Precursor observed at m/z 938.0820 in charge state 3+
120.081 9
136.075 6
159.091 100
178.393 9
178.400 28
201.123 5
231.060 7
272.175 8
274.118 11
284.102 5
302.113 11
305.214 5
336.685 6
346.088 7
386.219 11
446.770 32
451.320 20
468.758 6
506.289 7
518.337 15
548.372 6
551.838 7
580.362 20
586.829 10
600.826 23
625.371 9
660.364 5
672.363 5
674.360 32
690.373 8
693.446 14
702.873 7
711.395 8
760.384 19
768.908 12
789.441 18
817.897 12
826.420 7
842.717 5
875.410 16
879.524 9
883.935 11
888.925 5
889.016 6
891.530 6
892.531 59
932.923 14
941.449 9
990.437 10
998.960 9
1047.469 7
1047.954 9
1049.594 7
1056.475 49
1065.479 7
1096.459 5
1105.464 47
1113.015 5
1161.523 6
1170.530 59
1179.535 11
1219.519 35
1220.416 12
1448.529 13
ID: [TMTpro]-GRPPPT[Phospho]PLFGDDDDDDDIDWLG
Reliability: 99%
PTMs: a TMTpro tag on the N-terminus and phosphorylation on T6
Elemental formula: C114[13C]7H176N27[15N]2O46P
Mass error: +0.2 ppm
Bond coverage: 12 of 21
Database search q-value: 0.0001
Source protein: FK506-binding protein 15 (FKBP15, Q5T1M5)
Position in protein: 1198-1219
Species: Homo sapiens
Measured neutral mass: 2811.224 Da
Order not shown by the fragments: G1-R2, P3-L8, I18-D19, W20-G22
Matched peaks: 120.081 immonium F; 159.091 immonium W; 231.060 internal-DD; 274.118 internal-DW-CO; 302.113 internal-DW; 305.214 tag ion; 346.088 internal-DDD; 446.770 b6-H3PO4^2; 518.337 b2; 551.838 b8-H3PO4^2; 600.826 b8^2; 625.371 b9-H3PO4^2; 674.360 b9^2; 702.873 b10^2; 711.395 b11-H3PO4^2; 760.384 b11^2; 768.908 b12-H3PO4^2; 817.897 b12^2; 826.420 b13-H3PO4^2; 875.410 b13^2; 883.935 b14-H3PO4^2; 892.531 b6-H3PO4; 932.923 b14^2; 941.449 b15-H3PO4^2; 990.437 b15^2; 998.960 b16-H3PO4^2; 1047.954 b16^2; 1056.475 b17-H3PO4^2; 1096.459 b17-H2O^2; 1105.464 b17^2; 1113.015 b18-H3PO4^2; 1170.530 b19-H3PO4^2; 1219.519 b19^2

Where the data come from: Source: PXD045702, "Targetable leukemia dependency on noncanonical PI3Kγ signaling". Species: Homo sapiens. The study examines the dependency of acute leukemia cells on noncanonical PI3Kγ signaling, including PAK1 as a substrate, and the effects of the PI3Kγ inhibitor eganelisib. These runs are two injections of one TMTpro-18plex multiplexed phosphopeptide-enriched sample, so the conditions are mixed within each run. Proteins were proteolysed with trypsin. Fragmentation: HCD; instrument: Orbitrap Fusion Lumos.